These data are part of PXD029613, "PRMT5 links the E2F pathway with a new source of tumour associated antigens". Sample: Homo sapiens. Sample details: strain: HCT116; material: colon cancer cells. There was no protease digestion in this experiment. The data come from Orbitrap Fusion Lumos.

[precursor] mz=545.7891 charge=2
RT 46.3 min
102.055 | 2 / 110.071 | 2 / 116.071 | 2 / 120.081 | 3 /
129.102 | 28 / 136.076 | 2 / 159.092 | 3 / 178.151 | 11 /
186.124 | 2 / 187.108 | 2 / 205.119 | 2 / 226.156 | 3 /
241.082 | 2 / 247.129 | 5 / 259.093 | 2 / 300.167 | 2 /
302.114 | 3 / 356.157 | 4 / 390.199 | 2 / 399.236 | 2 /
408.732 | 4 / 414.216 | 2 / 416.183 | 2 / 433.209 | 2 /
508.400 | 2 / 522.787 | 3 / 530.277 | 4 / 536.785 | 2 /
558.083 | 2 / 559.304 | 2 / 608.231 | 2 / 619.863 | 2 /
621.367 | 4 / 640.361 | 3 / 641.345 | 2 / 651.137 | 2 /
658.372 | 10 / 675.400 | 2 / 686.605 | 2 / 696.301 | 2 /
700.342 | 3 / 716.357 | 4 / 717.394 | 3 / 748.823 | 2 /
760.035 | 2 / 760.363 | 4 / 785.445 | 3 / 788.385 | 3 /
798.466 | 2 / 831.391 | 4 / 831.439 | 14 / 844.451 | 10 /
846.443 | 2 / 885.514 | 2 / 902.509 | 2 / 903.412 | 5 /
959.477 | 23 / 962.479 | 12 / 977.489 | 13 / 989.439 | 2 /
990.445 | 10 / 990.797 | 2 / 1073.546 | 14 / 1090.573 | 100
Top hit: KMNGKVWDL (99%)
Formula: C49H79N13O13S
Explained intensity: 53%
Measured neutral mass: 1089.564 Da
Order taken from the database: G4-K5
Peaks accounted for: y2 (247.13); y3 (433.21); y6 (717.39); y7 (831.44); y8 (962.48); b5 (559.30); b6 (658.37); b7 (844.45); b8 (959.48); b6-H2O (640.36); b6-NH3 (641.35); b7-NH3^2 (414.22); prec-H2O^2 (536.79); prec (1090.57); int. NGK (300.17); int. NGKV (399.24); W immonium (159.09)